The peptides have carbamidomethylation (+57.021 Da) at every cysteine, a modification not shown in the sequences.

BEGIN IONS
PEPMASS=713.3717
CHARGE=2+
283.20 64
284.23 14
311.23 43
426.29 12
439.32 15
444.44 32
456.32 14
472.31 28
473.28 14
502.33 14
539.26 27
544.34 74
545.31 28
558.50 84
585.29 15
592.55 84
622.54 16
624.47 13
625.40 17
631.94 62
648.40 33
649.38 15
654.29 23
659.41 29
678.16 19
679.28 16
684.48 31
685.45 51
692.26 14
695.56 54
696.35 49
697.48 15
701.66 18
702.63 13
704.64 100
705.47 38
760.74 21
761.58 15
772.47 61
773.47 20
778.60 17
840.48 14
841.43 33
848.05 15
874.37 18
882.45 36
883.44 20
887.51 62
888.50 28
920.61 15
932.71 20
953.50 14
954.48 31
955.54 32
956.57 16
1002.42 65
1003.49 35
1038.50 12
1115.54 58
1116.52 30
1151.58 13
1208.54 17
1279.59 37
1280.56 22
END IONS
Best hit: YFLDDLDRLGAK [near certain]
Modified residues: none
Chemical formula: C65H100N16O20
Precursor mass error: -0.8 ppm
Share of listed intensity explained: 55%
Bonds covered: 11 of 11
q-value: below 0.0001
Source protein: Guanine nucleotide-binding protein G(O) subunit alpha (CGI_10014759, K1R2S6)
Location: 155-166
Species: Magallana gigas
Measured neutral mass: 1424.729 Da
Order not fixed by the main ion series: none
Labelled peaks: 544.34 -> y5; 659.41 -> y6; 772.47 -> y7; 887.51 -> y8; 444.44 -> y8++; 1002.42 -> y9; 1115.54 -> y10; 558.50 -> y10++; 631.94 -> y11++; 311.23 -> b2; 539.26 -> b4; 654.29 -> b5; 882.45 -> b7; 1038.50 -> b8; 1151.58 -> b9; 1208.54 -> b10; 1279.59 -> b11; 283.20 -> a2; 704.64 -> prec-H2O++; 545.31 -> y5 isotope; 773.47 -> y7 isotope; 883.44 -> b7 isotope; 888.50 -> y8 isotope; 1003.49 -> y9 isotope; 1116.52 -> y10 isotope; 1280.56 -> b11 isotope

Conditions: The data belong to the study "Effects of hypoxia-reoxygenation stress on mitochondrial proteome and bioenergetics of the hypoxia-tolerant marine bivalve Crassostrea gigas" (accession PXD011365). The sample is from Magallana gigas. The sample: material: gill mitochondria; extract: phosphoprotein-enriched mitochondrial proteins. Peptides were generated by digestion with trypsin. The fragment scans are low resolution (about ±0.5 m/z).